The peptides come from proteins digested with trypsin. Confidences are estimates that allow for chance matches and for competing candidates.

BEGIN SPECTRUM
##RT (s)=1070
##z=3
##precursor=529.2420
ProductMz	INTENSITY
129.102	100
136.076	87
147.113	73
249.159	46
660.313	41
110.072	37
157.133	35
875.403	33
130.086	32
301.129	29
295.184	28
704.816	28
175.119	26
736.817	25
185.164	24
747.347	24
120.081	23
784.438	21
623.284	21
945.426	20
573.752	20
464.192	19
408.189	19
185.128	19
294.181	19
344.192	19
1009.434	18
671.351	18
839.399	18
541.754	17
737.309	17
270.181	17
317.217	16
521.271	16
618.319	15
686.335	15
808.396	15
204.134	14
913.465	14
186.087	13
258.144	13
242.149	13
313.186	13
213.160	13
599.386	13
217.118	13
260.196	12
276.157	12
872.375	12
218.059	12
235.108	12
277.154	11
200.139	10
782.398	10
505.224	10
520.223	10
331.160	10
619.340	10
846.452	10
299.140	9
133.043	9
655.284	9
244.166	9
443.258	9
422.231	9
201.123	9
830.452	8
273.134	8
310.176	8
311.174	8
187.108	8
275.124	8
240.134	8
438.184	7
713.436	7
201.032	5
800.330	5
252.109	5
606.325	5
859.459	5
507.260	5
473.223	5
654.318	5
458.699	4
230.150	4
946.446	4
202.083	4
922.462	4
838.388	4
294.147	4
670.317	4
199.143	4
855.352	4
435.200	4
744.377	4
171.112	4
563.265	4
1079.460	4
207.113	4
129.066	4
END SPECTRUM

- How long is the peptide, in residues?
  13 residues long.

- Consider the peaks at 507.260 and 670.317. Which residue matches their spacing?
  The separation is 163.057, consistent with tyrosine (Y) at residue mass 163.063.

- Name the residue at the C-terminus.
  Lysine, K.

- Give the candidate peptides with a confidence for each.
  1. IYYHHSDYVGGM(ox)K | very high, 99%

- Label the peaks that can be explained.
  129.102 = y1-H2O | 136.076 = imm(Y) | 147.113 = y1 | 249.159 = a2 | 110.072 = imm(H) | 130.086 = y1-NH3 | 704.816 = y12-CH4SO++ | 736.817 = y12++ | 623.284 = y11-CH4SO++ | 573.752 = y10++ | 464.192 = internal-YYH | 408.189 = y4 | 344.192 = y4-CH4SO | 1009.434 = y9 | 541.754 = y10-CH4SO++ | 872.375 = y8 | 277.154 = b2 | 505.224 = y9++ | 655.284 = y11++ | 443.258 = y5-CH4SO | 438.184 = internal-YHH | 606.325 = y6-CH4SO | 507.260 = y5 | 473.223 = y9-CH4SO++ | 458.699 = b7++ | 230.150 = y2-CH4SO | 294.147 = y2 | 670.317 = y6 | 855.352 = y8-NH3 | 1079.460 = b8

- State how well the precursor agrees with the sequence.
  Error +0.7 ppm vs. calculated m/z 529.2416.

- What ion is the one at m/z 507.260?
  The ion at m/z 507.260 is y5, corresponding to the last 5 residues (VGGMK), charge 1+.

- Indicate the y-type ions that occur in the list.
  y1, y2, y4, y5, y6, y8, y9, y10, y11 and y12.